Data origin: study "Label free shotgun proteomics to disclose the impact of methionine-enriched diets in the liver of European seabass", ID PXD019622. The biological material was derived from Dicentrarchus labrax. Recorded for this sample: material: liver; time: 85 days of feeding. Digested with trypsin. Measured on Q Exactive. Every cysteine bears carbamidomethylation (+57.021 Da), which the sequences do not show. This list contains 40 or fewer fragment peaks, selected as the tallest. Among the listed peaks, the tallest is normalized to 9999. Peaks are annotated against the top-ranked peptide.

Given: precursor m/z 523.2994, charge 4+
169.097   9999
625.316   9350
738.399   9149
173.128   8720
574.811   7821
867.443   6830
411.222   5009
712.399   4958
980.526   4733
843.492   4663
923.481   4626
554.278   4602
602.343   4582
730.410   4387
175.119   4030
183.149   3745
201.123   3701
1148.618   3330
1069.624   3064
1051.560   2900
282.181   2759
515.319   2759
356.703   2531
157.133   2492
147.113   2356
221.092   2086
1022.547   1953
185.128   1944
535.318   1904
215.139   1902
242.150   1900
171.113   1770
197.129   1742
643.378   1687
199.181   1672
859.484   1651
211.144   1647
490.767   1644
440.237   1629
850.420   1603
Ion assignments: 157.13 is int. AL-CO; 169.10 is int. PA; 173.13 is int. IS-CO; 175.12 is y(1); 185.13 is int. AL; 197.13 is int. VP; 201.12 is int. IS; 282.18 is int. PAL; 356.70 is b(7)-H2O++; 411.22 is int. PALE; 440.24 is y(3); 490.77 is y(8)++; 515.32 is b(5); 554.28 is y(4); 574.81 is y(10)++; 625.32 is y(5); 643.38 is b(6); 712.40 is b(7)-H2O; 730.41 is b(7); 738.40 is y(6); 843.49 is b(8); 850.42 is y(7)-NH3; 867.44 is y(7); 980.53 is y(8); 1051.56 is y(9); 1148.62 is y(10)
Peptide candidates:
1. KISSVQSIVPALEIANQHR: almost certain, 99%
Theoretical neutral mass: 2089.1644 Da; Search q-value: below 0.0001; Source protein: 60 kDa heat shock protein, mitochondrial (hspd1, A0A8P4KN40); Location: 250-268; Taxon: Dicentrarchus labrax